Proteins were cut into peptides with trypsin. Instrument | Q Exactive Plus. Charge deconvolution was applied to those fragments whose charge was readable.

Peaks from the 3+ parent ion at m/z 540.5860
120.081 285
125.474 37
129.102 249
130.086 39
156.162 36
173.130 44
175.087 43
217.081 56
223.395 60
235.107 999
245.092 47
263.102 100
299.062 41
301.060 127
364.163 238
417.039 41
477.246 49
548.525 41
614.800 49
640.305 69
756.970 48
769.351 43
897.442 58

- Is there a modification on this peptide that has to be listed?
  Yes. Modification entry: carbamidomethylation on C12.

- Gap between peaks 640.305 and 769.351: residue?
  The gap equals 129.046 and corresponds to glutamate (E), which has a residue mass of 129.043.

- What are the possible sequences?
  DFESLMKEYLGC(cam)K - firm

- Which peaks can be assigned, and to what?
  120.08,immonium F
129.10,y1-18
130.09,y1-17
217.08,internal ES
235.11,a2
245.09,b2-18
263.10,b2
364.16,y3
477.25,y4
614.80,y10^2
640.31,y5
769.35,y6
897.44,y7

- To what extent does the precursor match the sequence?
  Calculated m/z: 540.5863; error: -0.6 ppm.

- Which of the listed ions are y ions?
  y3, y4, y5, y6, y7 and y10.

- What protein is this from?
  Putative PLP-dependent glutamine-scyllo-inositol transaminase (NVIE_023850, A0A060HT36), residues 39 to 51.

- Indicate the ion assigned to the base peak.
  Peak at m/z 235.107, assigned a2: the first 2 residues (DF), charge 1+, minus CO.